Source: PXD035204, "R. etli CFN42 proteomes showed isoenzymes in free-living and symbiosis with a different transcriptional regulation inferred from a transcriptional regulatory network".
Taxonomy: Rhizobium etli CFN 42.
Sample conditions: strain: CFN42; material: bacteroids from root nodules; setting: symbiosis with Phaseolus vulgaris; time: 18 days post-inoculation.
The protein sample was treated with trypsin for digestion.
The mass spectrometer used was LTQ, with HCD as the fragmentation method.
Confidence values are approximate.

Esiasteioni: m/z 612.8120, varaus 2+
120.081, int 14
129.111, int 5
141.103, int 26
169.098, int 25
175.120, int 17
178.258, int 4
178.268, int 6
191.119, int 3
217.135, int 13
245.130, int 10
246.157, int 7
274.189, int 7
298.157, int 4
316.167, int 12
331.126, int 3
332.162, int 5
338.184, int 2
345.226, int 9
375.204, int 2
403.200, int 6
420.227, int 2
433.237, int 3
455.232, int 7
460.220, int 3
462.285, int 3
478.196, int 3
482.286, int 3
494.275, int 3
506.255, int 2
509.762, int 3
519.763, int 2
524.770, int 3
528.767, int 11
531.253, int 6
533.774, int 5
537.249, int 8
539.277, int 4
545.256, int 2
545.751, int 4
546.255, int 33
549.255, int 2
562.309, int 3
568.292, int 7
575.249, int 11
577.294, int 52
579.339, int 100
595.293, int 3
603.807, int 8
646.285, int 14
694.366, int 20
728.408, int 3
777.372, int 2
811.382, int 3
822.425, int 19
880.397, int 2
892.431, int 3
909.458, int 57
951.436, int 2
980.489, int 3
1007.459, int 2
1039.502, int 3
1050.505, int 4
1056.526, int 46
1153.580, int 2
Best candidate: APFSQDPHAVR, probability 99%
Modified residues: none | Elemental formula: C54H81N17O16 | Calculated mass: 1223.6047 Da | Intensity explained: 82% | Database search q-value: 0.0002 | Protein's organism: Rhizobium etli
Peak assignments:
175.12 → y1
274.19 → y2
345.23 → y3
482.29 → y4
579.34 → y5
694.37 → y6
822.43 → y7
909.46 → y8
455.23 → y8++
1056.53 → y9
528.77 → y9++
1153.58 → y10
577.29 → y10++
169.10 → b2
316.17 → b3
403.20 → b4
531.25 → b5
646.29 → b6
880.40 → b8
951.44 → b9
1050.51 → b10
562.31 → y5-NH3
892.43 → y8-NH3
1039.50 → y9-NH3
519.76 → y9-H2O++
568.29 → y10-H2O++
298.16 → b3-H2O
141.10 → a2
375.20 → a4
603.81 → precursor-H2O++
217.14 → internal-PF-CO
245.13 → internal-PF
331.13 → internal-SQD
332.16 → internal-PFS
460.22 → internal-PFSQ
478.20 → internal-FSQD
575.25 → internal-PFSQD
120.08 → imm. F